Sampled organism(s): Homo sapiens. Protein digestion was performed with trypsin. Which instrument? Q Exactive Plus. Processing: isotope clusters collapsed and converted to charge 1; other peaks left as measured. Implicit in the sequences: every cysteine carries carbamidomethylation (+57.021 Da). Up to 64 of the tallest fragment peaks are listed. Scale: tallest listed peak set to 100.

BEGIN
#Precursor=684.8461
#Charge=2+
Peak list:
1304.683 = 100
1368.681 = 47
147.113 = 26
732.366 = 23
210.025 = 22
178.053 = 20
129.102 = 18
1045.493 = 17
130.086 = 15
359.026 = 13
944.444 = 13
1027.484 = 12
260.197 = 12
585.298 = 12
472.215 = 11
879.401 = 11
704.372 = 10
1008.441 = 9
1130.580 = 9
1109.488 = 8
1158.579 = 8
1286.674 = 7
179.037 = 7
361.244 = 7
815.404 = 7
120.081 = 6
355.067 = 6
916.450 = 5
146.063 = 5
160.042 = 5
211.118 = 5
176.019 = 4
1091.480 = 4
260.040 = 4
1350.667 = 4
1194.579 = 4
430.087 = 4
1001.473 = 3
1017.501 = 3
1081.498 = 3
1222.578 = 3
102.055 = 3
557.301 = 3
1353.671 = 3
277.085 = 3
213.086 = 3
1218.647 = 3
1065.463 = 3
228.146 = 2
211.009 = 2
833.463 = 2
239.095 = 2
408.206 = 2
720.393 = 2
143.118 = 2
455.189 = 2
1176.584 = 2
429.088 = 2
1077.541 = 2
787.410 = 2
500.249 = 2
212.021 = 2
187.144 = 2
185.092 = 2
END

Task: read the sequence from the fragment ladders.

Given a precursor m/z of 684.8461 and a charge of 2+, the neutral mass equals 1367.678 Da.

y ions in order from the C-terminus, measured from water plus a proton (19.018):
y1 147.113: +128.095 = K
y2 260.197: +113.084 = L/I
y3 361.244: +101.047 = T
Beyond the last y ion, up to the whole peptide (MH+): 1007.44 = an open gap

b series read N-terminus first; origin at a proton (1.007):
b2 228.146: +227.139 = tentatively A + R, or L/I + N, or Q + V, order unknown
b4 472.215: +244.069 = tentatively D + E, or M(+15.99) + P, order unknown
b5 585.298: +113.083 = L/I
b6 732.366: +147.068 = F
b7 879.401: +147.035 = M(+15.99)
b8 1008.441: +129.040 = E
b9 1109.488: +101.047 = T
b10 1222.578: +113.090 = L/I
From the final b ion to the whole peptide (MH+ minus water): 128.10 = K

The steps fix [227.139 Da][244.069 Da]LFM(ox)ETLK, where a mass stands for residues that they leave open. Any L could be I.

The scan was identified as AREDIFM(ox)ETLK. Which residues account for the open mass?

227.139 Da is AR, whose residues add up to 227.138.
244.069 Da is ED, whose residues add up to 244.070.
Total: 1367.676 Da calculated, 1367.678 Da from the precursor.

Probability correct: 99%
Identified fragments: 102.055 (Imm-E) | 120.081 (Imm-F) | 129.102 (y1-H2O+) | 130.086 (y1-NH3+) | 147.113 (y1+) | 211.118 (b2-NH3+) | 228.146 (b2+) | 260.197 (y2+) | 361.244 (y3+) | 455.189 (b4-NH3+) | 472.215 (b4+) | 557.301 (a5+) | 585.298 (b5+) | 704.372 (a6+) | 720.393 (y6-CH4SO+) | 732.366 (b6+) | 815.404 (b7-CH4SO+) | 879.401 (b7+) | 944.444 (b8-CH4SO+) | 1008.441 (b8+) | 1045.493 (b9-CH4SO+) | 1077.541 (y9-CH4SO+) | 1081.498 (a9+) | 1091.480 (b9-H2O+) | 1109.488 (b9+) | 1158.579 (b10-CH4SO+) | 1194.579 (a10+) | 1222.578 (b10+) | 1368.681 (prec+)